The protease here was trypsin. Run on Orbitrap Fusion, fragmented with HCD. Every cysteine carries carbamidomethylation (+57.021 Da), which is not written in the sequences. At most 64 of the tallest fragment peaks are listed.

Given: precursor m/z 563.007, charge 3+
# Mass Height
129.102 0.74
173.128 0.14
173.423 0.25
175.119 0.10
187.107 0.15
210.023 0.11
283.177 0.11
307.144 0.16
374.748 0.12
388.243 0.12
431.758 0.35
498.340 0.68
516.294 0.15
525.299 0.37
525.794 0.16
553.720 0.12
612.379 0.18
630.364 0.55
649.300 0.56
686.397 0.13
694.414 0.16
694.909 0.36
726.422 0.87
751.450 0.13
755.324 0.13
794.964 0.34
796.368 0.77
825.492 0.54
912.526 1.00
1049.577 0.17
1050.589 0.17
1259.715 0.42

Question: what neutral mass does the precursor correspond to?
Take the m/z, subtract 1.00728, multiply what remains by 3, and you get 1685.999 Da.

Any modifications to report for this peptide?
No modification to report.

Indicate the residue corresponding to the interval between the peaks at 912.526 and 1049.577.
They sit 137.051 apart, and that matches histidine (H) (residue mass 137.059).

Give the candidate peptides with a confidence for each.
1) VSLKPLHSVNNPILR, almost certain

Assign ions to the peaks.
175.119  y1+
498.340  y4+
612.379  y5+
726.422  y6+
825.492  y7+
912.526  y8+
1049.577  y9+
525.299  y9++
1259.715  y11+
630.364  y11++
694.414  y12++
187.107  b2+
388.243  b7++
431.758  b8++
516.294  y9-H2O++
1050.589  y9+ isotope

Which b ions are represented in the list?
b2, b7 and b8.

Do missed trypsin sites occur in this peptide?
Missed sites: 0.